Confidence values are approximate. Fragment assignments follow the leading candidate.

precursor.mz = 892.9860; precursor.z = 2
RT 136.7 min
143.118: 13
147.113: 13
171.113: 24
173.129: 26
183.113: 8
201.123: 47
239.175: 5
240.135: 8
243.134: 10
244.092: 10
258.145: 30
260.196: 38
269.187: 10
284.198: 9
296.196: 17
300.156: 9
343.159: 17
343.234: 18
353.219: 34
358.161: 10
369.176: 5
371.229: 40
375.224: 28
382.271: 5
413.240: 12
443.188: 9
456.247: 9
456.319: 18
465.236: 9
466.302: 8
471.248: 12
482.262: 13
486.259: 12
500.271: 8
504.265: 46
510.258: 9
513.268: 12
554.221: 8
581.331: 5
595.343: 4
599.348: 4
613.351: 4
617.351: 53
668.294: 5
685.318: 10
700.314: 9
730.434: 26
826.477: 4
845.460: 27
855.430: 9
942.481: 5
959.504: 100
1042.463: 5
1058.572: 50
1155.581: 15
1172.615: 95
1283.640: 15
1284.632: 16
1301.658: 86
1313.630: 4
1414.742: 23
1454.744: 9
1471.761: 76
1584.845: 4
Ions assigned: 143.12 -> internal-IG-CO | 147.11 -> y1 | 171.11 -> internal-IG | 173.13 -> a2 | 183.11 -> b2-H2O | 201.12 -> b2 | 240.14 -> internal-SIG-H2O | 243.13 -> internal-LE | 244.09 -> internal-EN | 258.15 -> internal-SIG | 260.20 -> y2 | 284.20 -> internal-IGL | 296.20 -> b3-H2O | 300.16 -> internal-GLE | 343.16 -> internal-ENV | 343.23 -> a4 | 353.22 -> b4-H2O | 358.16 -> internal-IED | 371.23 -> b4 | 375.22 -> y3 | 413.24 -> internal-IGLE | 443.19 -> internal-NVND | 456.25 -> internal-LENV | 466.30 -> b5-H2O | 471.25 -> y8-H2O²⁺ | 486.26 -> y4-H2O | 504.27 -> y4 | 595.34 -> b6-H2O | 613.35 -> b6 | 617.35 -> y5 | 730.43 -> y6 | 845.46 -> y7 | 942.48 -> y8-NH3 | 959.50 -> y8 | 1058.57 -> y9 | 1155.58 -> y10-NH3 | 1172.62 -> y10 | 1283.64 -> y11-H2O | 1284.63 -> y11-NH3 | 1301.66 -> y11 | 1414.74 -> y12 | 1454.74 -> y13-NH3 | 1471.76 -> y13 | 1584.85 -> y14
Assignment: LSIGLENVNDIIEDLK
ID confidence: very high, 99%
Other contenders: none
Modified residues: none
Theoretical neutral mass: 1783.9567 Da
Precursor mass error: +0.4 ppm
Explained intensity: 88%
Backbone bonds with an ion: 14 of 15
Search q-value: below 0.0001
Taxon: Bdellovibrio bacteriovorus
Residues the ladder does not order: L1-S2

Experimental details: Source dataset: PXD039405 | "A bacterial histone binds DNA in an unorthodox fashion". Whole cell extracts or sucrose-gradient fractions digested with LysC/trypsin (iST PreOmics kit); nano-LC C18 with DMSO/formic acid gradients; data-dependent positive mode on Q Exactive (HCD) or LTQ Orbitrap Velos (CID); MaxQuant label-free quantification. Sample conditions: organism: Bdellovibrio bacteriovorus; material: cells; extract: whole cell extract; method: Q Exactive, HCD, 120 min gradient. Proteins were proteolysed with trypsin. The spectra were recorded with HCD fragmentation.